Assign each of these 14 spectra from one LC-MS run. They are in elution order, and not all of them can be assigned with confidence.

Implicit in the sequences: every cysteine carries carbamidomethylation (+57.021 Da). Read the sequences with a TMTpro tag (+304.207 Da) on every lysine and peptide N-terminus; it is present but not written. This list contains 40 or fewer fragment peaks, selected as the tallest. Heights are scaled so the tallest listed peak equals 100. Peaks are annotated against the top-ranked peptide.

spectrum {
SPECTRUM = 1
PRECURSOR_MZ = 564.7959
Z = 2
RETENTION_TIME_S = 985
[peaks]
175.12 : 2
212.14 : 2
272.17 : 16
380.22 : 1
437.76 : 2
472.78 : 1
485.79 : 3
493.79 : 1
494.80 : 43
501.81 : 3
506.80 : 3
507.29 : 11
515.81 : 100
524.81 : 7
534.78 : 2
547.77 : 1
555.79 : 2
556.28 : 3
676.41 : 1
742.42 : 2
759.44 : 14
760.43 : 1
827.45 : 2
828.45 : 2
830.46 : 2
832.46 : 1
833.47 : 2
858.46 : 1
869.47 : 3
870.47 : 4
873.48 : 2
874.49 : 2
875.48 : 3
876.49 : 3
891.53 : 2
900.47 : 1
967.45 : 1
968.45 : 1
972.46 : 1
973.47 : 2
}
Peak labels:
mz,ion
175.12,y1 +R
272.17,y2 +P
676.41,b4
759.44,b5-H3PO4
380.22,b5-H3PO4++
515.81,precursor-H3PO4++
555.79,precursor-H2O++
556.28,precursor-NH3++
Suggested sequence: GSART[Phospho]PR
Certainty: 0.95
Error: -0.1 ppm; Taxon: Homo sapiens

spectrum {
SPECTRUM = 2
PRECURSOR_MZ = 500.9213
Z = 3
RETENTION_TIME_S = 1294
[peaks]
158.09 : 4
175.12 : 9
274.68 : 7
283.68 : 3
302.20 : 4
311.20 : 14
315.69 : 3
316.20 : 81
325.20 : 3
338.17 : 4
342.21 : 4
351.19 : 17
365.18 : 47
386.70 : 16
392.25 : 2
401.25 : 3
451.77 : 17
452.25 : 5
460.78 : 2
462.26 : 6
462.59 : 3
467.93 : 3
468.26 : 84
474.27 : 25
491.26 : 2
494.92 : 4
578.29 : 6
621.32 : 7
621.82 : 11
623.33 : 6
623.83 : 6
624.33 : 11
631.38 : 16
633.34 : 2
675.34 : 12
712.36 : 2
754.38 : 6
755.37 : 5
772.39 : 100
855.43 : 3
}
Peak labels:
mz,ion
175.12,y1 +R
491.26,y5
578.29,y6 +S
675.34,y7 +P
338.17,y7++
772.39,y8 +P
386.70,y8++
392.25,b1 +S
274.68,b2++ +R
365.18,b3++ +T[Phospho]
158.09,y1-NH3
754.38,y8-H2O
755.37,y8-NH3
855.43,y9-H3PO4
631.38,b3-H3PO4
316.20,b3-H3PO4++
468.26,precursor-H3PO4+++
494.92,precursor-H2O+++
Suggested sequence: SRT[Phospho]PPSAASSR
Certainty: 0.99
Error: +0.2 ppm; Taxon: Homo sapiens

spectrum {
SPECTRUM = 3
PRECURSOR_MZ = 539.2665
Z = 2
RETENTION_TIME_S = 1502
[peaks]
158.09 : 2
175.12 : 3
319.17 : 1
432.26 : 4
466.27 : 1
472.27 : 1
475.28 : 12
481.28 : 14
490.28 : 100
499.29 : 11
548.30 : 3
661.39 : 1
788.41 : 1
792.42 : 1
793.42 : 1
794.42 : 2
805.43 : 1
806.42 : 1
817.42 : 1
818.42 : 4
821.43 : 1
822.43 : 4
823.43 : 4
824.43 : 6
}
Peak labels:
mz,ion
175.12,y1 +R
319.17,y3 +GS
432.26,y4 +L
158.09,y1-NH3
548.30,b3-H3PO4
661.39,b4-H3PO4
805.43,b6-H3PO4
490.28,precursor-H3PO4++
Suggested sequence: S[Phospho]SSLGSR
Certainty: 0.35
Lower-ranked matches: SSS[Phospho]LGSR, 0.35; SS[Phospho]SLGSR, 0.25
Too few site-determining ions to place the modification firmly.
Taxon: Homo sapiens

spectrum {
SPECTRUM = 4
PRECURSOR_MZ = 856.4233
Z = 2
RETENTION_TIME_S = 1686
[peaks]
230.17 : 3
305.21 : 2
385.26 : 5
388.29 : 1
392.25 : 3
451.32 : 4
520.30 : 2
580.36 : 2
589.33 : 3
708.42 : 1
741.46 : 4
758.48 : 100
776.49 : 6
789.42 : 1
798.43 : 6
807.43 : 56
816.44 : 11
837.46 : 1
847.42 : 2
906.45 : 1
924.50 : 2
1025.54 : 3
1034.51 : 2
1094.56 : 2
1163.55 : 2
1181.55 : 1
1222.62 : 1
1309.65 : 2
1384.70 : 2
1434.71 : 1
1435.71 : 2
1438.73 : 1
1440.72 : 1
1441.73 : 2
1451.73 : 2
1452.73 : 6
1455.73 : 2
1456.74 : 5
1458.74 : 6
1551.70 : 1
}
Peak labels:
mz,ion
451.32,y1 +K
580.36,y2 +E
708.42,y3 +Q
837.46,y4 +E
924.50,y5 +S
1025.54,y6 +T
392.25,b1 +S
520.30,b2 +Q
1094.56,y7-H3PO4
1222.62,y8-H3PO4
589.33,b3-H3PO4
906.45,b6-H3PO4
1034.51,b7-H3PO4
1163.55,b8-H3PO4
807.43,precursor-H3PO4++
847.42,precursor-H2O++
305.21,cleaved tag
Suggested sequence: SQS[Phospho]TSEQEK
Certainty: 0.98
Error: -0.1 ppm; Taxon: Homo sapiens

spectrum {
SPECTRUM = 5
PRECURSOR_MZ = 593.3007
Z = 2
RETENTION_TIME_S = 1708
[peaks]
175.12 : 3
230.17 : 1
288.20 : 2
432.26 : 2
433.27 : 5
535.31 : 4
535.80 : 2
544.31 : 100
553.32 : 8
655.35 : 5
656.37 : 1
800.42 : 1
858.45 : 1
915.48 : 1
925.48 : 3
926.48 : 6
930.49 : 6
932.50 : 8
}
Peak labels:
mz,ion
175.12,y1 +R
432.26,y4 +IGS
433.27,b1 +Q
655.35,y7-H3PO4
656.37,b4-H3PO4
544.31,precursor-H3PO4++
Suggested sequence: QPGS[Phospho]IGSR
Certainty: 0.85
Error: -0.6 ppm; Taxon: Homo sapiens

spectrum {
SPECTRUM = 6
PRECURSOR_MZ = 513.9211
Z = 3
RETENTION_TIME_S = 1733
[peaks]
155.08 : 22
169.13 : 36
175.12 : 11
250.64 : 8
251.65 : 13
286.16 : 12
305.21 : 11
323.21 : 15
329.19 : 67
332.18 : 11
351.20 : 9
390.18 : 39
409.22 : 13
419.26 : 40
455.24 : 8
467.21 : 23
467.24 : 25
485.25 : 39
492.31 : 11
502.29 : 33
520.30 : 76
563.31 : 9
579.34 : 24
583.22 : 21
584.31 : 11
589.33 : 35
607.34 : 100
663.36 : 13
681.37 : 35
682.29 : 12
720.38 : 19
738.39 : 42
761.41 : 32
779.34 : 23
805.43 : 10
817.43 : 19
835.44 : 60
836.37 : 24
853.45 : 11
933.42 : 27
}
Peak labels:
mz,ion
175.12,y1 +R
329.19,y3 +PG
583.22,y5 +SS[Phospho]
682.29,y6 +V
779.34,y7 +P
390.18,y7++
836.37,y8 +G
933.42,y9 +P
467.21,y9++
419.26,b1 +N
520.30,b2 +T
607.34,b3 +S
761.41,b5 +PG
485.25,y5-H3PO4
584.31,y6-H3PO4
681.37,y7-H3PO4
738.39,y8-H3PO4
835.44,y9-H3PO4
502.29,b2-H2O
589.33,b3-H2O
492.31,a2
579.34,a3
155.08,internal PG
351.20,internal PGPV
305.21,cleaved tag
Suggested sequence: NTSPGPVSS[Phospho]PGR
Certainty: 0.95
Error: -0.0 ppm; Taxon: Homo sapiens

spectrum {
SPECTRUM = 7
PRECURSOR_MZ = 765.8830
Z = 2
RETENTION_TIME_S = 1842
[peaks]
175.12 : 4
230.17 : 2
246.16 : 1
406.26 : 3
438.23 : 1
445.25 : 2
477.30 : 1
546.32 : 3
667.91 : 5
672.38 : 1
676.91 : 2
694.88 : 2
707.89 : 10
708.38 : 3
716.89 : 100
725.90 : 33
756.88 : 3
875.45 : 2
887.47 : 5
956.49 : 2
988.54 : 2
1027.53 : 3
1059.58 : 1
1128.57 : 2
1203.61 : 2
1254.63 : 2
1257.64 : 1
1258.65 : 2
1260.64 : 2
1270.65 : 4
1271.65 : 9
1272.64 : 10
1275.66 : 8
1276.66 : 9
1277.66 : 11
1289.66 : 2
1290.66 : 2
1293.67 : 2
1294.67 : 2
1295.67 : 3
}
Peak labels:
mz,ion
175.12,y1 +R
246.16,y2 +A
445.25,y4 +AQ
672.38,y6 +NI
887.47,y8 +TN
406.26,b1 +T
477.30,b2 +A
956.49,y9-H3PO4
1027.53,y10-H3PO4
546.32,b3-H3PO4
875.45,b6-H3PO4
988.54,b7-H3PO4
1059.58,b8-H3PO4
716.89,precursor-H3PO4++
756.88,precursor-H2O++
Suggested sequence: TAS[Phospho]TNNIAQAR
Certainty: 0.99
Error: -0.6 ppm; Taxon: Homo sapiens

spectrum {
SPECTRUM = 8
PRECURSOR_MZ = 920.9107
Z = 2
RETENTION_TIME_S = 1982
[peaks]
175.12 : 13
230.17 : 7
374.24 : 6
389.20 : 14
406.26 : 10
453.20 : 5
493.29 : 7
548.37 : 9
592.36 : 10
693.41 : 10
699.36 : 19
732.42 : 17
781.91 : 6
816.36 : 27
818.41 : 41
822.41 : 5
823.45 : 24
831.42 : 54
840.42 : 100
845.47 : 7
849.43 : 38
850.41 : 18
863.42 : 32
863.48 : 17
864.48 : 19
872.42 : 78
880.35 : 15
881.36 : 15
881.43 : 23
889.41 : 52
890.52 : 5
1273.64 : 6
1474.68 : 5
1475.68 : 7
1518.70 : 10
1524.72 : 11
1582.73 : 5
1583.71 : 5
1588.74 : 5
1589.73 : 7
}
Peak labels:
mz,ion
175.12,y1 +R
453.20,y3 +MM[Oxidation]
406.26,b1 +T
493.29,b2 +S
592.36,b3 +V
693.41,b4 +T
389.20,y3-CH4SO
816.36,y7-CH4SO
863.48,b6-H3PO4
864.48,b6-H3PO4 iso1
Suggested sequence: TSVTTS[Phospho]PQSDMM[Oxidation]R
Certainty: 0.40
Lower-ranked matches: TSVTTS[Phospho]PQSDM[Oxidation]MR, 0.40; TSVTT[Phospho]SPQSDM[Oxidation]MR, 0.10
Too few site-determining ions to place the modification firmly.
Taxon: Homo sapiens

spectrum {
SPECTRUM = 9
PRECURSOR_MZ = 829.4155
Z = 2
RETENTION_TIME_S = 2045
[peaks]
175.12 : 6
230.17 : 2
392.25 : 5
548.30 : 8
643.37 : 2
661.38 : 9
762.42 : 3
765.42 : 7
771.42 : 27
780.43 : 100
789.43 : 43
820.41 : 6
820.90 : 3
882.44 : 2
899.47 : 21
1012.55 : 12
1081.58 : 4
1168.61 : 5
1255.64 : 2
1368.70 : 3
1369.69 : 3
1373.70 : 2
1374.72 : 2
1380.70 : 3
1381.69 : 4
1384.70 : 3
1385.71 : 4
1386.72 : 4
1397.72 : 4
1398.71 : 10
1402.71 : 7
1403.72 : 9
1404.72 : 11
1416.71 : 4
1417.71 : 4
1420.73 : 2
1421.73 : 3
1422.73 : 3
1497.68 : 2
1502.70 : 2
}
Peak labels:
mz,ion
175.12,y1 +R
899.47,y8
1012.55,y9 +L
392.25,b1 +S
882.44,y8-NH3
1081.58,y10-H3PO4
1168.61,y11-H3PO4
548.30,b3-H3PO4
661.38,b4-H3PO4
1385.71,b11-H3PO4
780.43,precursor-H3PO4++
820.41,precursor-H2O++
820.90,precursor-NH3++
1386.72,b11-H3PO4 iso1
Suggested sequence: SSS[Phospho]LPASQNNLR
Certainty: 0.75
Lower-ranked matches: SS[Phospho]SLPASQNNLR, 0.15
Too few site-determining ions to place the modification firmly.
Taxon: Homo sapiens

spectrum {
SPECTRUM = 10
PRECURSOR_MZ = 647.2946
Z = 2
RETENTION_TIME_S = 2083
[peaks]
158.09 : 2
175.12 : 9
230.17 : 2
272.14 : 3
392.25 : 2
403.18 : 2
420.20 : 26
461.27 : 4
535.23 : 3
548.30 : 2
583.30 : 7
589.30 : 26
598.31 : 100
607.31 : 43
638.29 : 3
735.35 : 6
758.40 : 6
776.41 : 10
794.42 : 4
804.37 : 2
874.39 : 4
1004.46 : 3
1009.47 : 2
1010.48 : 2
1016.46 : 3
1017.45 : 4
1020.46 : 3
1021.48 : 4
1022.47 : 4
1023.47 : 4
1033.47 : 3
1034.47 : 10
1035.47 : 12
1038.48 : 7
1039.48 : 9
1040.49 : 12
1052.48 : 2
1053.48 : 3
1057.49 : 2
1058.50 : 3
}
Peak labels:
mz,ion
175.12,y1 +R
420.20,y3 +MN
535.23,y4 +D
735.35,y6 +SL
392.25,b1 +S
874.39,b5
158.09,y1-NH3
272.14,y2-NH3
403.18,y3-NH3
804.37,y7-H3PO4
461.27,b2-H3PO4
548.30,b3-H3PO4
776.41,b5-H3PO4
598.31,precursor-H3PO4++
638.29,precursor-H2O++
Suggested sequence: SS[Phospho]SLDMNR
Certainty: 0.98
Error: -0.8 ppm; Taxon: Homo sapiens

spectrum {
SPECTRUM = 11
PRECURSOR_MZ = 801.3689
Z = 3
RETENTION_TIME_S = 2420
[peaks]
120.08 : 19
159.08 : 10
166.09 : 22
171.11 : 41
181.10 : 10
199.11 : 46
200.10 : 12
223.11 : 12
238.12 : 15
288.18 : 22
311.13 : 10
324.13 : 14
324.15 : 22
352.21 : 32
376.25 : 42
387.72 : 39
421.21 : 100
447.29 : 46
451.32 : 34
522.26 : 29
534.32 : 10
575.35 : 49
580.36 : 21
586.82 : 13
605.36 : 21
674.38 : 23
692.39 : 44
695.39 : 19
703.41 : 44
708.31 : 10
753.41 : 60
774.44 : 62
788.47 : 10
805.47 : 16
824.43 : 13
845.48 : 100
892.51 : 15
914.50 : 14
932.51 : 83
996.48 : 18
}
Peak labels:
mz,ion
451.32,y1 +K
580.36,y2 +E
695.39,y3 +D
824.43,y4 +E
996.48,y6 +GD
376.25,b1 +A
447.29,b2 +A
534.32,b3 +S
605.36,b4 +A
692.39,b5 +S
805.47,b6 +I
892.51,b7 +S
674.38,b5-H2O
Suggested sequence: AASASISS[Phospho]MSEGDEDEK
Certainty: 0.60
Lower-ranked matches: AASASISSMS[Phospho]EGDEDEK, 0.35; AASASIS[Phospho]SMSEGDEDEK, 0.05
Too few site-determining ions to place the modification firmly.
Taxon: Homo sapiens

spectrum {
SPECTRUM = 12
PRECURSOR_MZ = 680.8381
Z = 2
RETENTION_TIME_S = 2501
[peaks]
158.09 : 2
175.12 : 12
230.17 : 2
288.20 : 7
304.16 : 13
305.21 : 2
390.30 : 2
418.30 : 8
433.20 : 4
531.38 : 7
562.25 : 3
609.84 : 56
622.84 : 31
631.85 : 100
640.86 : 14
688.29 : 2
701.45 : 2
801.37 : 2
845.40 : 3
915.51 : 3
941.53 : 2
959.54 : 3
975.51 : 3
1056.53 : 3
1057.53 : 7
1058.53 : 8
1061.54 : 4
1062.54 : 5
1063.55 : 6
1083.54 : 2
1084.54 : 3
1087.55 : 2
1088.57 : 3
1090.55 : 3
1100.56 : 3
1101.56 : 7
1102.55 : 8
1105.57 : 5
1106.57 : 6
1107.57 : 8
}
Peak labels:
mz,ion
175.12,y1 +R
304.16,y2 +E
433.20,y3 +E
562.25,y4 +E
418.30,b1 +L
531.38,b2 +I
158.09,y1-NH3
845.40,y7-H3PO4
701.45,b4-H3PO4
959.54,b6-H3PO4
390.30,a1
631.85,precursor-H3PO4++
305.21,cleaved tag
Suggested sequence: LITS[Phospho]EEER
Certainty: 0.70
Lower-ranked matches: LIT[Phospho]SEEER, 0.25
Too few site-determining ions to place the modification firmly.
Taxon: Homo sapiens

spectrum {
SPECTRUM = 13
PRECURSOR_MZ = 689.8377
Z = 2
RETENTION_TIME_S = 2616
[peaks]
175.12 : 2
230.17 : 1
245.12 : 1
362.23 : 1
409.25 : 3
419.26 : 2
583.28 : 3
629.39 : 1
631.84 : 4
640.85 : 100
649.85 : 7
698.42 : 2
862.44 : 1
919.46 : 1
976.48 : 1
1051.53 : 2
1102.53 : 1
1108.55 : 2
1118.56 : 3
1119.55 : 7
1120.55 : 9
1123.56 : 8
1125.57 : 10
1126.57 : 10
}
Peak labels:
mz,ion
175.12,y1 +R
583.28,y5
362.23,b1 +G
419.26,b2 +G
629.39,b4 +PI
245.12,y2-NH3
862.44,y8-H3PO4
919.46,y9-H3PO4
698.42,b5-H3PO4
640.85,precursor-H3PO4++
Suggested sequence: GGPIS[Phospho]FSSSR
Certainty: 0.95
Error: -0.4 ppm; Taxon: Homo sapiens

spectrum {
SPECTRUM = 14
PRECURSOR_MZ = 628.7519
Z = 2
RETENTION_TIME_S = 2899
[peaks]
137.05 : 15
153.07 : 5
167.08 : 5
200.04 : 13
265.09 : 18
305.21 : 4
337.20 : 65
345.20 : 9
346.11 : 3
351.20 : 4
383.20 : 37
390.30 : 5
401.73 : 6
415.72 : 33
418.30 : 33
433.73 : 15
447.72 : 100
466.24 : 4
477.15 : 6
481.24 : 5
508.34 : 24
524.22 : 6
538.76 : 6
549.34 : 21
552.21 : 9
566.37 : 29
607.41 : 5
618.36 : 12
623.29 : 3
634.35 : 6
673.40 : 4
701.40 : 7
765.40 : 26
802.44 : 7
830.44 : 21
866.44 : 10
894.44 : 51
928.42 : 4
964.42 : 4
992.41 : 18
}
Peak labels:
mz,ion
265.09,y2 +MD
418.30,b1 +L
549.34,b2 +M
992.41,b5 +S[Phospho]M[Oxidation]E
618.36,b3-H3PO4
765.40,b4-H3PO4
894.44,b5-H3PO4
928.42,b5-CH4SO
390.30,a1
964.42,a5
305.21,cleaved tag
Suggested sequence: LMS[Phospho]M[Oxidation]EMD
Certainty: 0.95
Error: +2.6 ppm; Taxon: Homo sapiens

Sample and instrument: The sample was obtained from Homo sapiens. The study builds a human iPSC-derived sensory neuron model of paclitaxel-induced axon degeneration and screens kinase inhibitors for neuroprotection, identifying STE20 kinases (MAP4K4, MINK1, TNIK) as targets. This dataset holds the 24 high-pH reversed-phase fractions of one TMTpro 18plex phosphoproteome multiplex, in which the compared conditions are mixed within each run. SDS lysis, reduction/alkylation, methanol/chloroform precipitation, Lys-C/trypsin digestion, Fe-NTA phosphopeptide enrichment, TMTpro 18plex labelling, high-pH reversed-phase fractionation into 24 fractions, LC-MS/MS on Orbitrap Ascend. Conditions of this sample: run type: fraction series; extract: Fe-NTA phosphopeptide enrichment; fraction: 21. Digest: trypsin. Instrument: Orbitrap Ascend (fragmentation by HCD).